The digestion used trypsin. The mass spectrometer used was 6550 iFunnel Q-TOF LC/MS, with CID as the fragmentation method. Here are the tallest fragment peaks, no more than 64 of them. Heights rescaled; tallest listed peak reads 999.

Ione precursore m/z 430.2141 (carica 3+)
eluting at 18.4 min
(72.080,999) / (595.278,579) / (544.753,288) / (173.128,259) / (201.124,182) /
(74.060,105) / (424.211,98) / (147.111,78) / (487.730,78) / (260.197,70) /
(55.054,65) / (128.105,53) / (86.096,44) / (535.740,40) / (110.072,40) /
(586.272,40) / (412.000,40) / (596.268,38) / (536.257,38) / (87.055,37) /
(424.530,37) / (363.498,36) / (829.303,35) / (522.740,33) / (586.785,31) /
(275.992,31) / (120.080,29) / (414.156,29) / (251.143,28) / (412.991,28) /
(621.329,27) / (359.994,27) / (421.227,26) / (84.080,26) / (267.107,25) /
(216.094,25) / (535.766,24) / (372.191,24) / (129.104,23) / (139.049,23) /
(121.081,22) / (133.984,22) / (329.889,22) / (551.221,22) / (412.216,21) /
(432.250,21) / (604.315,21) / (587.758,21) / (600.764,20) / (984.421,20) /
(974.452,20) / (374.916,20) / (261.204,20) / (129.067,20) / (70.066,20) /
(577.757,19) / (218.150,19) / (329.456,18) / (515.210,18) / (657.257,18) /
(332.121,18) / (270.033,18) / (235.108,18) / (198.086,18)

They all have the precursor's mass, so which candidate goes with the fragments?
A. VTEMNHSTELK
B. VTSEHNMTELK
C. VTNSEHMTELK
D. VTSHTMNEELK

VTNSEHMTELK, candidate C. Looking at matched b and y ions, we get 7 for A, 8 for B, 10 for C and 7 for D.

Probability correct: 0.98
Fragment matches: 72.080: V immonium, 74.060: y1^2, 84.080: K-17 immonium, 86.096: L/I immonium, 87.055: N immonium, 110.072: H immonium, 147.111: y1, 173.128: a2, 201.124: b2, 260.197: y2, 267.107: int. EH, 424.211: p-18^3, 424.530: p-17^3, 487.730: y8^2, 515.210: b9^2, 544.753: y9^2, 586.272: y10-18^2, 595.278: y10^2, 621.329: y5, 974.452: y8